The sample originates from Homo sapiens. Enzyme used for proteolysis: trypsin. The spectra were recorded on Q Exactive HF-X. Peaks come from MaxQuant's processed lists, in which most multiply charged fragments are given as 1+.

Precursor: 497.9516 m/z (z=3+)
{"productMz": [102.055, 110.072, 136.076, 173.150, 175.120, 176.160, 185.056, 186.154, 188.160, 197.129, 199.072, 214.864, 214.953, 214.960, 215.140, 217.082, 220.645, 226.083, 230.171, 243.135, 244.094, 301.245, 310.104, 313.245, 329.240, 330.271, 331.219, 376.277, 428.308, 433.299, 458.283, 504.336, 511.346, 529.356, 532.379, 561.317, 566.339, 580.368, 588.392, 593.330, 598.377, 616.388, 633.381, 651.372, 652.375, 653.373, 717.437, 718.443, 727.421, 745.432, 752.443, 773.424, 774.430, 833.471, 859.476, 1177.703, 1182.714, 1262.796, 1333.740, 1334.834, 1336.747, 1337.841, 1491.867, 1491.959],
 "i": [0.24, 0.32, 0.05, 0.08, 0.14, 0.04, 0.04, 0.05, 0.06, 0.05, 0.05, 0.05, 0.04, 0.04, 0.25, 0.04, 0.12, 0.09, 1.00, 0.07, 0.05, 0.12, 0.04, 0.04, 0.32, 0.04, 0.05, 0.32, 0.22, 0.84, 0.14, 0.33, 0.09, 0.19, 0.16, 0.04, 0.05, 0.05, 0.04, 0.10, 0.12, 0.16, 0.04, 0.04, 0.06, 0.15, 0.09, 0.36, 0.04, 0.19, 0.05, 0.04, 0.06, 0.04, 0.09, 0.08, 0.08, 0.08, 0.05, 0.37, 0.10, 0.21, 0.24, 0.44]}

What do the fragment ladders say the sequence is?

Precursor neutral mass is 1490.833 Da (m/z 497.9516, charge state 3+).

The y ions, taken from the C-terminus, build up from water plus a proton (19.018):
y1 376.277: +357.259 = K(+229.16)
y2 433.299: +57.022 = G
y3 504.336: +71.037 = A
y4 633.381: +129.045 = E
From the last y ion to the intact peptide (MH+): 858.46 = an unresolved gap

In the b series, reading runs from the N-terminus and begins at a proton (1.007):
b1 329.240: +328.233 = V with the terminal +229.16
b2 428.308: +99.068 = V
b3 529.356: +101.048 = T
b4 616.388: +87.032 = S
b5 745.432: +129.044 = E
b6 859.476: +114.044 = N

The matching peptide is (tmt)-VVTSENEAGK(tmt); 1490.835 Da is its calculated mass.

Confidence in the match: confident
Labelled peaks:
| m/z | ion |
|---|---|
| 376.28 | y1+ |
| 433.30 | y2+ |
| 504.34 | y3+ |
| 633.38 | y4+ |
| 329.24 | b1+ |
| 428.31 | b2+ |
| 529.36 | b3+ |
| 616.39 | b4+ |
| 745.43 | b5+ |
| 859.48 | b6+ |
| 511.35 | b3-H2O+ |
| 598.38 | b4-H2O+ |
| 727.42 | b5-H2O+ |
| 301.25 | a1+ |
| 588.39 | a4+ |
| 717.44 | a5+ |
| 102.06 | imm. E |
| 230.17 | intact tag |